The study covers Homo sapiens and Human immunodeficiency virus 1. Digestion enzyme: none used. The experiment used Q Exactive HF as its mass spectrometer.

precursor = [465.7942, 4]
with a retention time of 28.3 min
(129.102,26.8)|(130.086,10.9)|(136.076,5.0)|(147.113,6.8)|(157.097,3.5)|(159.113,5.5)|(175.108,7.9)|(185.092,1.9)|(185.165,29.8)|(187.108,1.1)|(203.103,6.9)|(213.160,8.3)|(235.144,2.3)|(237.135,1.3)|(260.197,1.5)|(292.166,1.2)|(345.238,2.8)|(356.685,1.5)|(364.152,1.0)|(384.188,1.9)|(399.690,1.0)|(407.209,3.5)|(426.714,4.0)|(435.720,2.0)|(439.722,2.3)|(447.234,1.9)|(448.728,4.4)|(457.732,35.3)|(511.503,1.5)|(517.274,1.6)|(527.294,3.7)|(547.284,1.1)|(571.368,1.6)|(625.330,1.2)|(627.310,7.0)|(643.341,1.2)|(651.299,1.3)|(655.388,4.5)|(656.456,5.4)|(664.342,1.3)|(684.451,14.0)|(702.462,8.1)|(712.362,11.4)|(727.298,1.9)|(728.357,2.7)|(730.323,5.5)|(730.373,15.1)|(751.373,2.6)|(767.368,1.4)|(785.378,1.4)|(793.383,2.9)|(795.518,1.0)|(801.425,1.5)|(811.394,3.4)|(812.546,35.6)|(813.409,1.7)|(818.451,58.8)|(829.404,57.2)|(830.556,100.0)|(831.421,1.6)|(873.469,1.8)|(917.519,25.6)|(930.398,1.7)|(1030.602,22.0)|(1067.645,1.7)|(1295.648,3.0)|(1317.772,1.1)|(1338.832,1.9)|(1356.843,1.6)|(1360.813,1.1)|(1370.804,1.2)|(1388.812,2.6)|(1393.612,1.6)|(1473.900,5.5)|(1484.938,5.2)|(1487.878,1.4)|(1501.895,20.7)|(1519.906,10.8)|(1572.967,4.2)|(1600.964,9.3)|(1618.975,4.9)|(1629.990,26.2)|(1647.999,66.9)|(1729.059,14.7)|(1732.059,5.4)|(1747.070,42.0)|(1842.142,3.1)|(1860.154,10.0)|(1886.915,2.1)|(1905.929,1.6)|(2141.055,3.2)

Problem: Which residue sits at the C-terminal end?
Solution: Lysine (K)

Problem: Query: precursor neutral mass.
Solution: Taking the proton mass 1.00728 off the m/z and then multiplying by 4 gives 1859.148 Da.

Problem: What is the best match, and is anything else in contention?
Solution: {"IVYKIRAADKRSKALK": "99%"}

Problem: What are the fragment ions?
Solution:
129.102: y(1)-H2O
130.086: y(1)-NH3
136.076: immonium Y
147.113: y(1)
185.165: a(2)
213.160: b(2)
260.197: y(2)
292.166: internal-YK
684.451: y(6)-H2O
702.462: y(6)
812.546: y(7)-H2O
830.556: y(7)
1030.602: b(9)
1338.832: y(12)-H2O
1356.843: y(12)
1484.938: y(13)
1572.967: a(14)
1600.964: b(14)
1629.990: y(14)-H2O
1647.999: y(14)
1729.059: y(15)-H2O
1747.070: y(15)
1860.154: prec